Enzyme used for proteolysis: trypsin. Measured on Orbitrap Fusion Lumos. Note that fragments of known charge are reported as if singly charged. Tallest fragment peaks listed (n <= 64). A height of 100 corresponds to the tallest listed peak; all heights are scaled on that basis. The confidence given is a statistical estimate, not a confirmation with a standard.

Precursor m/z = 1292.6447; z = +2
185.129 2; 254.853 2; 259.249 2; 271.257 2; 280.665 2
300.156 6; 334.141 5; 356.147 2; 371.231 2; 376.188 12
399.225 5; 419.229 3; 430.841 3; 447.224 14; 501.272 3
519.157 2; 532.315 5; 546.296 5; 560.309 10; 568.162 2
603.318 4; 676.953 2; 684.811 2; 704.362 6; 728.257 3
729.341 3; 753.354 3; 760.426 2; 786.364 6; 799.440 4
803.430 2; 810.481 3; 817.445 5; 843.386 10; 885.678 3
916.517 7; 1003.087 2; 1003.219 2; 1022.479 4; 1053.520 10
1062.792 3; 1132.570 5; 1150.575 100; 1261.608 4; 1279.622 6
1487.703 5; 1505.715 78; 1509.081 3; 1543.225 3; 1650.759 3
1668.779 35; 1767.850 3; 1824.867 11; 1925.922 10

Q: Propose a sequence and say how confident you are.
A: LFDAIVTGVYPEEPPLGGGSSTSYK, 0.99

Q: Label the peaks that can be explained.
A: 729.341 [y7], 786.364 [y8], 843.386 [y9], 1053.520 [y11], 1150.575 [y12], 1279.622 [y13], 1505.715 [y15], 753.354 [y15^2+], 1668.779 [y16], 1767.850 [y17], 1824.867 [y18], 1925.922 [y19], 376.188 [b3], 447.224 [b4], 560.309 [b5], 760.426 [b7], 817.445 [b8], 916.517 [b9], 1132.570 [y12-H2O], 1261.608 [y13-H2O], 1487.703 [y15-H2O], 1650.759 [y16-H2O], 799.440 [b8-H2O], 419.229 [a4], 532.315 [a5], 185.129 [AI internal], 300.156 [DAI internal], 334.141 [FDA internal], 356.147 [PEE internal], 371.231 [IVTG internal], 399.225 [DAIV internal]

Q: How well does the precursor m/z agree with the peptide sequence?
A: The theoretical value, m/z 1292.6445, yields a relative error of +0.2 ppm.

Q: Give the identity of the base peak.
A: The peak at m/z 1150.575 is y12: the last 12 residues (PPLGGGSSTSYK), charge 1+.

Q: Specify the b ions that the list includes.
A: b3, b4, b5, b7, b8 and b9.

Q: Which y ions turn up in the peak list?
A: y7, y8, y9, y11, y12, y13, y15, y16, y17, y18 and y19.